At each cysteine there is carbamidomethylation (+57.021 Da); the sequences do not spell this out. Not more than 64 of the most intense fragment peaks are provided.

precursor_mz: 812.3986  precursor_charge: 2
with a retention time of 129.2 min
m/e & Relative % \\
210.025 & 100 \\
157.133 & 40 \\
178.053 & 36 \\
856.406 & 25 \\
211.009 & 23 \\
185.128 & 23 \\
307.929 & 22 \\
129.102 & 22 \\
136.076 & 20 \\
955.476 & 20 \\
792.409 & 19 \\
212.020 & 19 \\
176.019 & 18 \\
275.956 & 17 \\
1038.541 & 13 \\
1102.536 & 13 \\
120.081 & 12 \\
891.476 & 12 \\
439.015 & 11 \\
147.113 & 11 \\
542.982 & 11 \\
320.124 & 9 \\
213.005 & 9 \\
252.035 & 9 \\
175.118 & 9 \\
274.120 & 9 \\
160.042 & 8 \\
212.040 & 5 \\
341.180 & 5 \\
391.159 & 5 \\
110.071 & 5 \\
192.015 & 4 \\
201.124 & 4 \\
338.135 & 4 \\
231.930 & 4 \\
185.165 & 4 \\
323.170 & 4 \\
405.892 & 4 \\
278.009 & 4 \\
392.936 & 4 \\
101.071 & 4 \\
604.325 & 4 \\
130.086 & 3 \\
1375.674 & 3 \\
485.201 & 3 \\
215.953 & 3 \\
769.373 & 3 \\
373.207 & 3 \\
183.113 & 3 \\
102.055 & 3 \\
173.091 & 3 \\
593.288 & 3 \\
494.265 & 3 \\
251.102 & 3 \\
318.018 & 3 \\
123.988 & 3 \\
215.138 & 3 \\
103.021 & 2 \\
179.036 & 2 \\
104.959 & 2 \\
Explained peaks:
y1 +K: 147.113
y7: 769.373
y8 +S: 856.406
y9 +V: 955.476
y10 +F: 1102.536
b2 +AI: 185.128
y1-H2O: 129.102
y1-NH3: 130.086
y6-CH4SO: 604.325
y8-CH4SO: 792.409
y9-CH4SO: 891.476
y10-CH4SO: 1038.541
y13-CH4SO: 1375.674
b4-H2O: 341.180
a2: 157.133
internal-SSY-H2O: 320.124
internal-SSY: 338.135
internal-SSYF: 485.201
Imm-F: 120.081
Imm-Y: 136.076
Putative peptide: AISSYFVSTM(ox)SSSIK - high
Precursor error: -2.2 ppm
Residues the ladder does not order: A1-I2, S3-Y5, T9-I14

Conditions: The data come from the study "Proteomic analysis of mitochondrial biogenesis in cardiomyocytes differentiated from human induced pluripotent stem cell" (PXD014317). The study's record names Homo sapiens and Mus musculus. Recorded for this sample: material: heart; time: neonatal (postnatal day 1); extract: mitochondria-enriched protein extract. Protease: trypsin. Measurements were performed with Q Exactive as the instrument.